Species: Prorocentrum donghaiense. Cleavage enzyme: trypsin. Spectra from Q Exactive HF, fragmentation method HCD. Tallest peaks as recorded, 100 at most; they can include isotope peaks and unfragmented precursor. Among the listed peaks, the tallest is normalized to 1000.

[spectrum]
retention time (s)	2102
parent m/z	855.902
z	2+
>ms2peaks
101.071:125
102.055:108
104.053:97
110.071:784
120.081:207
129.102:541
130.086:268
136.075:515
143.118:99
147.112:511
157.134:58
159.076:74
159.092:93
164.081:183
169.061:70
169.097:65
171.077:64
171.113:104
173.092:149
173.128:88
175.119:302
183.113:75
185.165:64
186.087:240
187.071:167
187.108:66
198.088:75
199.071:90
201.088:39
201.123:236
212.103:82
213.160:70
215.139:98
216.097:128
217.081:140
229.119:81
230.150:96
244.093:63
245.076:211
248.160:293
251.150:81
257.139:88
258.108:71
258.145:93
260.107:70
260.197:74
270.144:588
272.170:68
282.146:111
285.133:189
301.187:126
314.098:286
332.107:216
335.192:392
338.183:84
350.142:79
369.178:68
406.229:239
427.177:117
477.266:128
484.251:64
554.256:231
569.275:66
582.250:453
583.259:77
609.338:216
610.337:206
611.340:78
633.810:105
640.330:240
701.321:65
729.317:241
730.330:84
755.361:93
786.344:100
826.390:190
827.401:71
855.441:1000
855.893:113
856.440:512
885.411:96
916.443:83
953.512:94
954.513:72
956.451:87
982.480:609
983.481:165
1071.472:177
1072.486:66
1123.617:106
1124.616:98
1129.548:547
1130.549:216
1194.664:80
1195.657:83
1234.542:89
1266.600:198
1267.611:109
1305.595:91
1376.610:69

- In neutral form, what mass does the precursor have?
  It comes to 1709.789 Da, via (m/z − 1.00728) × 2.

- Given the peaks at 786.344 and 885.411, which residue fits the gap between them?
  The residue mass of valine (V) is 99.068, which matches the gap of 99.067.

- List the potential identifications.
  N(+0.98)ESLHFGVADYAASTK
Posterior probability: 0.99

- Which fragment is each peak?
  102.055 → imm E
110.071 → imm H
120.081 → imm F
129.102 → y1-H2O
130.086 → y1-NH3
136.075 → imm Y
143.118 → internal-VA-CO
147.112 → y1
159.076 → internal-AS
171.113 → internal-VA
173.128 → internal-SL-CO
183.113 → internal-SL-H2O
187.071 → internal-AD
201.123 → internal-SL
217.081 → a2
230.150 → y2-H2O
245.076 → b2
248.160 → y2
251.150 → internal-LH
257.139 → internal-HF-CO
285.133 → internal-HF
314.098 → b3-H2O
332.107 → b3
335.192 → y3
338.183 → internal-SLH
406.229 → y4
427.177 → b4-H2O
477.266 → y5
554.256 → a5
582.250 → b5
633.810 → y12++
640.330 → y6
701.321 → a6
729.317 → b6
755.361 → y7
786.344 → b7
826.390 → y8
827.401 → y8 13C
885.411 → b8
956.451 → b9
982.480 → y10
983.481 → y10 13C
1071.472 → b10
1129.548 → y11
1130.549 → y11 13C
1234.542 → b11
1266.600 → y12
1267.611 → y12 13C
1376.610 → b13

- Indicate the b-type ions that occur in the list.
  b2, b3, b5, b6, b7, b8, b9, b10, b11 and b13.

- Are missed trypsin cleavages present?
  Missed cleavages: none.